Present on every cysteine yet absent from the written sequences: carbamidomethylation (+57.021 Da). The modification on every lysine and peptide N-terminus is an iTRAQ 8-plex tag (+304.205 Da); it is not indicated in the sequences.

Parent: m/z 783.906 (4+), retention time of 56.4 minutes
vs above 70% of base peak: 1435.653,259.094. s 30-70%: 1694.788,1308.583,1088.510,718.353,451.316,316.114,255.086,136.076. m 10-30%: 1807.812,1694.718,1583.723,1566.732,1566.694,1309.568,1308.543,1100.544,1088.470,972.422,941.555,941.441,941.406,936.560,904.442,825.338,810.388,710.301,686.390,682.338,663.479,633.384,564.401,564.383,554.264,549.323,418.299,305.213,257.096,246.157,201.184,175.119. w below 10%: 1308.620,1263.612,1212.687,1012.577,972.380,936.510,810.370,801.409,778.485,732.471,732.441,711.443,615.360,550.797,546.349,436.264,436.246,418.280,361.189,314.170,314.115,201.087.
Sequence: MIHN[Deamidated]GIEYGDMQLIAEAYDVLK (very likely, 95%)
Mods: deamidation on N4; Elemental formula: C126[13C]14H222N32[15N]2O42S2; Calculated monoisotopic mass: 3131.6133 Da; Order taken from the database: I2-H3, G5-E7, G9-D10, A15-A17
Peaks accounted for: Y immonium at 136.076; tag ion at 305.213; internal-IAE at 314.170; b1 at 436.246; y1 at 451.316; b7++ at 550.797; y2 at 564.401; y3 at 663.479; b3 at 686.390; b10++ at 718.353; y4 at 778.485; b4 at 801.409; b13++ at 904.442; y5 at 941.555; y8 at 1212.687; b8 at 1263.612; b11 at 1566.732; b12 at 1694.788

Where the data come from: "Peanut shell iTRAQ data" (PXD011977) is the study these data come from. Species of origin: Arachis hypogaea. For digestion, trypsin was used. Run on TripleTOF 5600.